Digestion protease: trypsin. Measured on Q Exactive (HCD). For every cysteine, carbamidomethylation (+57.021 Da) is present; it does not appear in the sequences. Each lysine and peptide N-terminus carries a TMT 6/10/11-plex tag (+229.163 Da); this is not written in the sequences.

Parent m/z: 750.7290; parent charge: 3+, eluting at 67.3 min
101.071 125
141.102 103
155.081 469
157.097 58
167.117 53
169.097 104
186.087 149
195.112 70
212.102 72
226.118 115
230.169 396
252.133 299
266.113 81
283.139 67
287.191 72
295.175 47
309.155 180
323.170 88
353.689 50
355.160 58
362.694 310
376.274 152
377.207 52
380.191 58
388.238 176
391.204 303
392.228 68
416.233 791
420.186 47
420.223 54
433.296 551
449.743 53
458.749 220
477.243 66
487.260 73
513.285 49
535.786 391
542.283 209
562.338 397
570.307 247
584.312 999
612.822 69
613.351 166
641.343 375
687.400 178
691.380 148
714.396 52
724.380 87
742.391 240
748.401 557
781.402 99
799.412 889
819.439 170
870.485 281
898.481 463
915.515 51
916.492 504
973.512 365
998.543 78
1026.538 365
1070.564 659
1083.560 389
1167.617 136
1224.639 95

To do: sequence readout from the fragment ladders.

The 3+ precursor at m/z 750.7290 corresponds to a neutral mass of 2249.165 Da.

y series, read from the C-terminus, starting from water plus a proton (19.018):
y1 376.274: +357.256 = K(+229.16)
y2 433.296: +57.022 = G
y3 562.338: +129.042 = E
y4 691.380: +129.042 = E
y5 748.401: +57.021 = G
y6 819.439: +71.038 = A
y7 916.492: +97.053 = P
y8 973.512: +57.020 = G
y9 1070.564: +97.052 = P
y10 1167.617: +97.053 = P
y11 1224.639: +57.022 = G
Step from the last y ion to MH+: 1025.53 = an unassigned stretch

b series, read from the N-terminus, beginning at a proton (1.007):
b1 287.191: +286.184 = G with the terminal +229.16
b2 416.233: +129.042 = E
b3 513.285: +97.052 = P
b4 570.307: +57.022 = G
b5 641.343: +71.036 = A
b6 742.391: +101.048 = T
b7 799.412: +57.021 = G
b8 898.481: +99.069 = V
b9 1026.538: +128.057 = Q
b10 1083.560: +57.022 = G

The peptide GEPGATGVQGPPGPAGEEGK is the match, with a theoretical mass of 2249.169 Da.

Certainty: secure, 99%
Identified fragments:
| m/z | ion |
|---|---|
| 101.071 | imm Q |
| 141.102 | int(PA-CO) |
| 155.081 | int(PG) |
| 157.097 | int(GV) |
| 167.117 | int(PP-CO) |
| 169.097 | int(PA) |
| 186.087 | int(QG) |
| 195.112 | int(PP) |
| 226.118 | int(PGA) |
| 230.169 | intact tag |
| 252.133 | int(GPP) |
| 283.139 | int(QGP) |
| 287.191 | b1 |
| 309.155 | int(GPPG) |
| 323.170 | int(PGPA) |
| 355.160 | int(EPGA) |
| 376.274 | y1 |
| 380.191 | int(QGPP) |
| 388.238 | a2 |
| 416.233 | b2 |
| 420.223 | int(PPGPA) |
| 433.296 | y2 |
| 449.743 | y7-H2O²⁺ |
| 458.749 | y7²⁺ |
| 477.243 | int(PPGPAG) |
| 487.260 | y8²⁺ |
| 513.285 | b3 |
| 535.786 | y9²⁺ |
| 562.338 | y3 |
| 570.307 | b4 |
| 584.312 | y10²⁺ |
| 612.822 | y11²⁺ |
| 613.351 | a5 |
| 641.343 | b5 |
| 691.380 | y4 |
| 714.396 | a6 |
| 724.380 | b6-H2O |
| 742.391 | b6 |
| 748.401 | y5 |
| 781.402 | b7-H2O |
| 799.412 | b7 |
| 819.439 | y6 |
| 870.485 | a8 |
| 898.481 | b8 |
| 916.492 | y7 |
| 973.512 | y8 |
| 998.543 | a9 |
| 1026.538 | b9 |
| 1070.564 | y9 |
| 1083.560 | b10 |
| 1167.617 | y10 |
| 1224.639 | y11 |